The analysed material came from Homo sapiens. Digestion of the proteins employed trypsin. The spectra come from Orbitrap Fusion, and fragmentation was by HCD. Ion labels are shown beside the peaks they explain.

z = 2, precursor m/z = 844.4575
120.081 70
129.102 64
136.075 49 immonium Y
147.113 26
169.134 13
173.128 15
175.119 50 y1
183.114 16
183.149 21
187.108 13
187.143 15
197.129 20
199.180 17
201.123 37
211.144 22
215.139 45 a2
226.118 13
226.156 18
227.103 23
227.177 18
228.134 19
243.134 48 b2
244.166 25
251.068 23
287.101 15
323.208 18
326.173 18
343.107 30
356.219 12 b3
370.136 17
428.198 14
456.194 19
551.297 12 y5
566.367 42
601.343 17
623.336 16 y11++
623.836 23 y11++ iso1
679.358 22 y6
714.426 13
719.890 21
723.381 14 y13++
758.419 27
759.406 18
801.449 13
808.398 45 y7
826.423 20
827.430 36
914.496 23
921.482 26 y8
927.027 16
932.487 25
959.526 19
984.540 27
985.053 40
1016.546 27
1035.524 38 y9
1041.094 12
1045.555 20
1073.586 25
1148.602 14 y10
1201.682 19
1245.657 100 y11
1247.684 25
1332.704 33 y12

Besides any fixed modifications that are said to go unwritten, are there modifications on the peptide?
The answer is no.

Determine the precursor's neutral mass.
In daltons, 1686.900, from (m/z − 1.00728) × 2.

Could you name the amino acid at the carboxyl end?
Arginine, i.e. R.

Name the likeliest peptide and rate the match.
{"ELLSPLNLEQAAYAR": 0.99}